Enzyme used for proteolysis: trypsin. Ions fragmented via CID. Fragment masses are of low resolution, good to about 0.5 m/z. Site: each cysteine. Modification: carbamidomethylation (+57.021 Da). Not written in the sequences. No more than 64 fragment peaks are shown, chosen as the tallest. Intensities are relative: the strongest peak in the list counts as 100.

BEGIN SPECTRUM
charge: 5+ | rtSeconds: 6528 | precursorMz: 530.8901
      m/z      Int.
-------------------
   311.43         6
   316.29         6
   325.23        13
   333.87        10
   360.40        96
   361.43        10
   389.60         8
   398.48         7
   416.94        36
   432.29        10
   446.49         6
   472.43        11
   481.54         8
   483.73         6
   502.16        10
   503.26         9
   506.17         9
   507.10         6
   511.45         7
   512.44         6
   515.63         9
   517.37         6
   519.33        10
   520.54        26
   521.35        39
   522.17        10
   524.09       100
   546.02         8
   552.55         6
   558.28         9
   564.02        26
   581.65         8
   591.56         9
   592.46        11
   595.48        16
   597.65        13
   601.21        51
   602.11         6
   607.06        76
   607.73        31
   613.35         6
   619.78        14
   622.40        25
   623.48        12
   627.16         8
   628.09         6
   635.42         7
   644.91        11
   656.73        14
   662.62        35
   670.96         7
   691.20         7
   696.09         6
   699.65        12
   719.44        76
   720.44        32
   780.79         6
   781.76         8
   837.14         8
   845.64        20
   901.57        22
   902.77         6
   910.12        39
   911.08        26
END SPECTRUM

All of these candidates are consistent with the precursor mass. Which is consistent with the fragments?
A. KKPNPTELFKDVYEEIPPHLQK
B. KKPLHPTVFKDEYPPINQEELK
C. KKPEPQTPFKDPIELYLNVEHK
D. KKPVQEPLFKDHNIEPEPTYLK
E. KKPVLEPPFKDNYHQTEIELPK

Option A.

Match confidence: firm
Labelled peaks: 360.40 y6++, 719.44 y6+, 607.06 b15+++, 521.35 b13+++, 910.12 b15++, 416.94 y7++, 662.62 y16+++, 720.44 y6+ isotope, 622.40 y5+, 845.64 b14++, 623.48 y5+ isotope, 699.65 b12++, 644.91 b16+++, 592.46 b10++, 333.87 b6++, 546.02 y9++